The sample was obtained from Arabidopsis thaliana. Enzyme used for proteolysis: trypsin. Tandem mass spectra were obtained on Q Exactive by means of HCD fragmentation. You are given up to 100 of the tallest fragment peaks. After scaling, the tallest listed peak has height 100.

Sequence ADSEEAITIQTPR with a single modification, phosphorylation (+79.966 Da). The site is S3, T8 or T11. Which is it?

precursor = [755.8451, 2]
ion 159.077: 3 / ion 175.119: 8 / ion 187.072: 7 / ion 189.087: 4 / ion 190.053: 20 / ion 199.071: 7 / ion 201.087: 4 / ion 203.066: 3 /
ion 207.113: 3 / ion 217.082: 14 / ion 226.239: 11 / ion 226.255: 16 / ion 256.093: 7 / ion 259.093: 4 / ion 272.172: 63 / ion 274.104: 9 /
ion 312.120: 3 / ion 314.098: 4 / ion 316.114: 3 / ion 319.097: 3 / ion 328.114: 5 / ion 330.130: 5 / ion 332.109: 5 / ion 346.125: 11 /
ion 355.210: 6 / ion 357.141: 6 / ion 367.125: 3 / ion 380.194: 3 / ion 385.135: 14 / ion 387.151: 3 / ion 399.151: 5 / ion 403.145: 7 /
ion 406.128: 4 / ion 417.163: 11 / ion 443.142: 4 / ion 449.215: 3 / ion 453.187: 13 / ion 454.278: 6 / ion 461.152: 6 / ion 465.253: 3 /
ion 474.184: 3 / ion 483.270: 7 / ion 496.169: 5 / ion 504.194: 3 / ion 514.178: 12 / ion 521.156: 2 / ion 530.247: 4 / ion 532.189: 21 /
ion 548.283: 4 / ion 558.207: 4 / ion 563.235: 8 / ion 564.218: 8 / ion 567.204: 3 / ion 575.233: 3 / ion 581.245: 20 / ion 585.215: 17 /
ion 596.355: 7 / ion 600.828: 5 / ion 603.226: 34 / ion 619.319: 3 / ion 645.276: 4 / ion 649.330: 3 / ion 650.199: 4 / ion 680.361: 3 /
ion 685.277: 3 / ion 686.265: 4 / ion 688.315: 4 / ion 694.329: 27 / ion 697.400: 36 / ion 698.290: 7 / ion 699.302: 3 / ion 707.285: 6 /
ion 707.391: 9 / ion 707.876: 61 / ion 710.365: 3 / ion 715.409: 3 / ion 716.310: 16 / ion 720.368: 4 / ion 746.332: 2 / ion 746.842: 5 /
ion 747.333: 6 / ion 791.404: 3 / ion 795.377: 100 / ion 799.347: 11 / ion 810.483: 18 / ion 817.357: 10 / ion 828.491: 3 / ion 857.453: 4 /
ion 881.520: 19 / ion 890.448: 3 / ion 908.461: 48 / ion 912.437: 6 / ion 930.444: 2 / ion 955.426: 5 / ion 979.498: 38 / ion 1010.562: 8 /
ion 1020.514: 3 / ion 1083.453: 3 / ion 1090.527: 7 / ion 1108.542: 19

Judged by y3 at 453.187, y4 at 581.245 and y5 at 694.329, the fit is to T11 and not to T8. There is a fit between y6 at 795.377, y7 at 908.461 and y8 at 979.498 and T11, and none between y6 at 795.377, y7 at 908.461 and y8 at 979.498 and S3. The modified residue is T11: ADSEEAITIQT(ph)PR.

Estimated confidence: almost certain, 99%
Annotated peaks:
795.38	y6
272.17	y2
908.46	y7
979.50	y8
697.40	y6-H3PO4
603.23	b6
694.33	y5
532.19	b5
581.25	y4
881.52	y8-H3PO4
1108.54	y9
810.48	y7-H3PO4
585.22	b6-H2O
716.31	b7
217.08	internal SE
385.14	b4-H2O
453.19	y3
514.18	b5-H2O
346.13	internal SEE
417.16	internal SEEA
799.35	b8-H2O
817.36	b8
274.10	b3
564.22	y4-NH3
1010.56	y9-H3PO4
563.24	y4-H2O
175.12	y1
187.07	b2
403.15	b4
483.27	y4-H3PO4
256.09	b3-H2O
596.36	y5-H3PO4
199.07	internal SE-H2O
1090.53	y9-H2O
355.21	y3-H3PO4
461.15	internal DSEE
912.44	b9-H2O
747.33	precursor-NH3²⁺
328.11	internal SEE-H2O
332.11	internal DSE
330.13	internal EEA
746.84	precursor-H2O²⁺
201.09	internal EA
688.32	a7
189.09	internal SE-CO
259.09	internal EE
314.10	internal DSE-H2O
575.23	a6
312.12	internal EEA-H2O
504.19	a5
890.45	y7-H2O
203.07	internal DS
159.08	a2
930.44	b9